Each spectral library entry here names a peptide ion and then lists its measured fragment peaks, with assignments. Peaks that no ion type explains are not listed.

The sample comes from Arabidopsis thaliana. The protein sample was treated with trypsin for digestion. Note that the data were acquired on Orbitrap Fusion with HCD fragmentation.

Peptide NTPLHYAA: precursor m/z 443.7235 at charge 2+
87.06 17 a1
90.05 10 y1
110.07 92 imm(H)
136.08 100 imm(Y)
143.08 69 y2-H2O
161.09 15 y2
188.10 90 a2
207.11 8 internal YA-CO
216.10 28 b2
235.11 15 internal YA
251.15 16 internal LH
301.13 38 internal HY
336.18 15 y6 2+
348.20 67 internal PLH
354.68 8 b6-H2O 2+
372.17 8 internal HYA
414.21 10 internal LHY
461.21 36 y4
511.26 28 internal PLHY
545.28 28 b5-H2O
546.26 17 b5-NH3
574.30 7 y5
582.30 18 internal PLHYA
671.35 29 y6
Reliability: 98%

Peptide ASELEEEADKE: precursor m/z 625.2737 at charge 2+
102.05 45 imm(E)
131.08 29 a2
141.07 40 b2-H2O
148.06 17 y1
159.08 43 b2
189.09 11 internal SE-CO
199.07 17 internal SE-H2O
215.14 21 internal EL-CO
217.08 27 internal SE
225.12 10 internal EL-H2O
241.08 14 internal EE-H2O
243.13 26 internal EL
244.13 22 internal DK
259.09 16 internal EE
270.11 100 b3-H2O
276.16 46 y2
288.12 55 b3
330.17 10 internal SEL
391.18 27 y3
401.20 11 b4
462.22 35 y4
573.25 13 y5-H2O
591.26 25 y5
702.29 14 y6-H2O
720.30 41 y6
831.34 13 y7-H2O
849.35 52 y7
962.43 26 y8
Reliability: 99%

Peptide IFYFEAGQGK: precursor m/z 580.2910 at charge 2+
86.10 49 imm(L/I)
120.08 55 imm(F)
129.10 7 y1-H2O
136.08 33 imm(Y)
147.11 5 y1
204.13 9 y2
233.16 100 a2
261.16 49 b2
277.12 7 internal FE
283.14 29 internal FY-CO
311.14 15 internal FY
314.18 5 y3-H2O
315.17 5 y3-NH3
332.19 10 y3
372.19 3 y4-NH3
389.21 24 y4
424.22 5 b3
440.18 6 internal YFE
443.23 3 y5-NH3
460.25 33 y5
589.29 37 y6
736.36 60 y7
881.41 4 y8-H2O
899.42 92 y8
1046.49 24 y9
Reliability: 99%

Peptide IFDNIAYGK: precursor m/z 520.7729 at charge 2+
84.08 4 imm(K-NH3)
86.10 100 imm(L/I)
120.08 62 imm(F)
129.10 7 y1-H2O
136.08 6 imm(Y)
204.13 13 y2
230.08 7 internal DN
233.16 40 a2
261.16 7 b2
343.16 10 internal DNI
367.20 25 y3
377.14 5 internal FDN
414.20 11 internal DNIA
438.23 28 y4
665.36 11 y6
780.39 46 y7
927.46 34 y8
Reliability: 99%